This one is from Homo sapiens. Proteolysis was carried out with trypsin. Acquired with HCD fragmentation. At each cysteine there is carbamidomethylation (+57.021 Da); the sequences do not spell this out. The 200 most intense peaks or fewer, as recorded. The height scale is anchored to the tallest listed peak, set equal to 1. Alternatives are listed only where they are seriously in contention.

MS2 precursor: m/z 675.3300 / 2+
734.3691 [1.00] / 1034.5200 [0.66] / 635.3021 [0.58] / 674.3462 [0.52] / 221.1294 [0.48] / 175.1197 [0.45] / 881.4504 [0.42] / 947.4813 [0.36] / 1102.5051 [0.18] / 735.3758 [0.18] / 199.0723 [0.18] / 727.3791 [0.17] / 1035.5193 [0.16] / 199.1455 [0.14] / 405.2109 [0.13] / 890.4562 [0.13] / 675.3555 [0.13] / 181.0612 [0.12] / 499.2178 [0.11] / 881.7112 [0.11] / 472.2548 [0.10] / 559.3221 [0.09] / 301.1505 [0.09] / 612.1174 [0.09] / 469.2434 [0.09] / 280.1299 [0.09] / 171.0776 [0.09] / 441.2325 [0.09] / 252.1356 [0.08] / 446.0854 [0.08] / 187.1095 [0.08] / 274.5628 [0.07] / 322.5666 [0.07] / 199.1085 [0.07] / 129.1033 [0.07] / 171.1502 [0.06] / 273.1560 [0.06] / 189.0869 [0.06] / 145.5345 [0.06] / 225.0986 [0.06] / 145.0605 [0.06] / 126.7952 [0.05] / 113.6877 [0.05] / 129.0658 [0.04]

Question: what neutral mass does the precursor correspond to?
Subtract 1.00728 from the m/z and multiply the result by 2: 1348.645 Da.

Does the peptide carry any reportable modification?
No reportable modification.

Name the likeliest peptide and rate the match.
ESVSGGVVTETER, probability 90%

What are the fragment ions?
145.0605 (int. SG), 171.1502 (int. VV-CO), 175.1197 (y1+), 187.1095 (int. SV), 189.0869 (a2+), 199.0723 (b2-H2O+), 199.1455 (int. VV), 301.1505 (int. VSGG), 405.2109 (y3+), 499.2178 (b6-H2O+), 635.3021 (y5+), 734.3691 (y6+), 735.3758 (y6+ 13C), 890.4562 (y8+), 947.4813 (y9+), 1034.5200 (y10+), 1035.5193 (y10+ 13C)

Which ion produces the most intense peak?
mz=734.3691; ion=y6+; description=the last 6 residues (VTETER), charge 1+